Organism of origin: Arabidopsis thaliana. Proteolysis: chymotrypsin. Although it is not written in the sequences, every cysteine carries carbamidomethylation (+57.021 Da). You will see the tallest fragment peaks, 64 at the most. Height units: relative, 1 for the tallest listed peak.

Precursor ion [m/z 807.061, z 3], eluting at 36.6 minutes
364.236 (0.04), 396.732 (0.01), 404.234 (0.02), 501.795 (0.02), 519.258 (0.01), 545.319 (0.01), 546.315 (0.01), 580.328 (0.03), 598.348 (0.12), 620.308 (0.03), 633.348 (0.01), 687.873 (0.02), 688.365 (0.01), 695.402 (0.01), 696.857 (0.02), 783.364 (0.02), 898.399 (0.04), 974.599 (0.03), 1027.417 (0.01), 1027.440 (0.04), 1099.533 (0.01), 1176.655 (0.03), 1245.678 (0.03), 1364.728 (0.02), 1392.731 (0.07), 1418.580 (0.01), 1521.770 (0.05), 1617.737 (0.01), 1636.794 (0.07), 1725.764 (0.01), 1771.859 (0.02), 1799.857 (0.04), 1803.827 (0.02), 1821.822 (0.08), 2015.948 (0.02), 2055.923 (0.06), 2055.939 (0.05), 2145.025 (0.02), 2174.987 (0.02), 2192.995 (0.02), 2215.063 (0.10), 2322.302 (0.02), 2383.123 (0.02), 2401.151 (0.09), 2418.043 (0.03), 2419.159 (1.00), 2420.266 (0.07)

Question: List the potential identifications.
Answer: LIHPHPPPISSSEEDYTDKAW (confidence 99%)

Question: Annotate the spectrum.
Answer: 2419.159 = parent, 598.348 = b5, 2215.063 = b20, 1821.822 = y16, 1392.731 = b13, 1636.794 = b15, 2055.923 = y18, 1521.770 = b14, 1027.440 = y8, 898.399 = y7, 1799.857 = b16, 364.236 = b3, 620.308 = y5, 580.328 = b5-H2O, 1245.678 = b12-H2O, 1176.655 = b11, 783.364 = y6, 696.857 = b13^2+, 501.795 = b9^2+, 2174.987 = y19-H2O, 1771.859 = a16, 1803.827 = y16-H2O, 404.234 = y3, 1364.728 = a13, 2192.995 = y19, 687.873 = b13-H2O^2+, 2015.948 = b18, 545.319 = b10^2+, 519.258 = y4, 695.402 = b6, 396.732 = b7^2+, 1099.533 = b20-NH3^2+

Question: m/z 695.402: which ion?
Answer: That peak, m/z 695.402, is b6: the first 6 residues (LIHPHP), charge 1+.

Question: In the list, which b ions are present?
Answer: b3, b5, b6, b7, b9, b10, b11, b13, b14, b15, b16, b18 and b20.